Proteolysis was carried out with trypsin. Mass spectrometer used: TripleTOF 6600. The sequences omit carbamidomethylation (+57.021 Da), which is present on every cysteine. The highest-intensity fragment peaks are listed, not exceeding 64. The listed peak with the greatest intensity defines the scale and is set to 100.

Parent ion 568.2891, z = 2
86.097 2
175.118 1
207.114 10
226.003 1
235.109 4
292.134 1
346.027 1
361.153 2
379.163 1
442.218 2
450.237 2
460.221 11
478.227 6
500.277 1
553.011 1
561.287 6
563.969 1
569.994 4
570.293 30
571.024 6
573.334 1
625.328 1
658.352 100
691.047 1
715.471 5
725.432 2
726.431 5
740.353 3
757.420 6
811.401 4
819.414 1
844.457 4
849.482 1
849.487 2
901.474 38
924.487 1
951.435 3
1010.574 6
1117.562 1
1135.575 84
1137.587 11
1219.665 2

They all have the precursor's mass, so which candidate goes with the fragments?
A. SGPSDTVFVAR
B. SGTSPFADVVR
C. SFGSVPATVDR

Select C (SFGSVPATVDR).

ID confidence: 0.99
Peak annotations:
175.118 → y1
658.352 → y6
757.420 → y7
844.457 → y8
901.474 → y9
235.109 → b2
292.134 → b3
379.163 → b4
478.227 → b5
361.153 → b4-H2O
460.221 → b5-H2O
207.114 → a2
450.237 → a5
1135.575 → prec